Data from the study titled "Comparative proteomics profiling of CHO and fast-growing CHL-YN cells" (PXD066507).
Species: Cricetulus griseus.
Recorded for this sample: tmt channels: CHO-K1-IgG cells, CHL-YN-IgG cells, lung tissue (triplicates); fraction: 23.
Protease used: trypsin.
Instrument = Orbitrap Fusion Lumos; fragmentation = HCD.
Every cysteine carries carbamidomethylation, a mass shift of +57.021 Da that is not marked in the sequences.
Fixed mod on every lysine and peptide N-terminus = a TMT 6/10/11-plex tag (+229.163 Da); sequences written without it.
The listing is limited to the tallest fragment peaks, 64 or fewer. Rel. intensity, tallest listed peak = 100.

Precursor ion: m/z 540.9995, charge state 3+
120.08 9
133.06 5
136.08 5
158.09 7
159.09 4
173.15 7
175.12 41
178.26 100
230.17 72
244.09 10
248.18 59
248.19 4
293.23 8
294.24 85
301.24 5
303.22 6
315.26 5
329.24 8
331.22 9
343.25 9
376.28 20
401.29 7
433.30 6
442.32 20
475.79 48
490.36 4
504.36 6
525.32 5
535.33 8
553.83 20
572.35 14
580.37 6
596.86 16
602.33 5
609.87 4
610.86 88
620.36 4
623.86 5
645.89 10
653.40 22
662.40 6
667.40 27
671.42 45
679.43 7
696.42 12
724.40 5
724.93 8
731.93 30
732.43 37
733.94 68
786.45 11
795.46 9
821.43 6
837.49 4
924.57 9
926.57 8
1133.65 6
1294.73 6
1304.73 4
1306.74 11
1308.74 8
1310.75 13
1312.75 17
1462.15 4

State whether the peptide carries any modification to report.
No, there is none to report.

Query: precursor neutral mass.
Neutral mass: 1619.977 Da; formula: (m/z − 1.00728) × 3.

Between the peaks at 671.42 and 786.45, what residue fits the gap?
The interval measures 115.03 and matches aspartate (D), residue mass 115.03.

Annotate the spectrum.
- y1 +R, 175.12
- y3 +LL, 401.29
- y5 +GN, 572.35
- y6 +V, 671.42
- y7 +D, 786.45
- y9(2+) +FK, 645.89
- b1 +T, 331.22
- b4(2+) +FKD, 475.79
- b5(2+) +V, 525.32
- b6(2+) +G, 553.83
- b7(2+) +N, 610.86
- b8(2+) +L, 667.40
- y1-NH3, 158.09
- a1, 303.22
- precursor-NH3(3+), 535.33
- internal FKD, 620.36
- imm(F), 120.08
- intact tag, 230.17

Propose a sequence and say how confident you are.
- TFKDVGNLLR (0.99)

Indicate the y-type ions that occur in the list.
y1, y3, y5, y6, y7 and y9.

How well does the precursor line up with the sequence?
Computed m/z 540.9994, giving +0.1 ppm error.

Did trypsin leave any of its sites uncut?
1 left uncut: after K3.

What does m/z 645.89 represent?
At m/z 645.89: y9(2+), corresponding to the last 9 residues (FKDVGNLLR), charge 2+.